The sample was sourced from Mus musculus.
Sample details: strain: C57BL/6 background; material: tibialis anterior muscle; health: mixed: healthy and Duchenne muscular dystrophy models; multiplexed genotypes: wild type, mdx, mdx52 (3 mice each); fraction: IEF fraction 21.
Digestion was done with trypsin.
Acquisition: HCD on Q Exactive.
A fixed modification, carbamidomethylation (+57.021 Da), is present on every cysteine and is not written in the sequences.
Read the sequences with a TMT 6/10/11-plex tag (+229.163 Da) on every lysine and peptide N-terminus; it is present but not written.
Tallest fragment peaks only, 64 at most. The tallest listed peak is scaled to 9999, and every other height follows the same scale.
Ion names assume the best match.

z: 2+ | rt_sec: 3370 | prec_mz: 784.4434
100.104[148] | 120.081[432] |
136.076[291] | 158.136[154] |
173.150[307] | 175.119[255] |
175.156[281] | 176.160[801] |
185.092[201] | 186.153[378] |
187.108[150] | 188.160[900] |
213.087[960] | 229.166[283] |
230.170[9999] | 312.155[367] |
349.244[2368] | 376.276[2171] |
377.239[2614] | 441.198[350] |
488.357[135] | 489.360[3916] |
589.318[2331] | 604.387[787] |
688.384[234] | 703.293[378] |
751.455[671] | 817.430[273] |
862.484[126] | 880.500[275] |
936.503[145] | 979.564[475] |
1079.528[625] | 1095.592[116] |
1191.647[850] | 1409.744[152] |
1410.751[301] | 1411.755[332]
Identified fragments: {"y1": 376.276, "y2": 489.360, "y3": 604.387, "y4": 751.455, "y5": 880.500, "y6": 979.564, "y8": 1191.647, "b1": 377.239, "b3": 589.318, "b4": 688.384, "b5": 817.430, "b7": 1079.528, "y5-H2O": 862.484, "a1": 349.244, "internal PD-CO": 185.092, "internal PD": 213.087, "internal PDV": 312.155, "internal PDVE": 441.198, "internal PDVEFD": 703.293, "immonium F": 120.081, "intact tag": 230.170}
Candidate sequences:
1. FPDVEFDIK	99%
Mods: only the fixed ones | Formula: C69[13C]8H116N12[15N]2O20 | Calculated monoisotopic mass: 1566.8699 Da | Cleavages seen: 7 of 8 | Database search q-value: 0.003 | Protein: AHNAK nucleoprotein (Ahnak, E9Q616) | Protein positions: 4870-4878 | Species: Mus musculus | Cleavage: one end was not made by the enzyme | Residues whose order the peaks leave open: P2-D3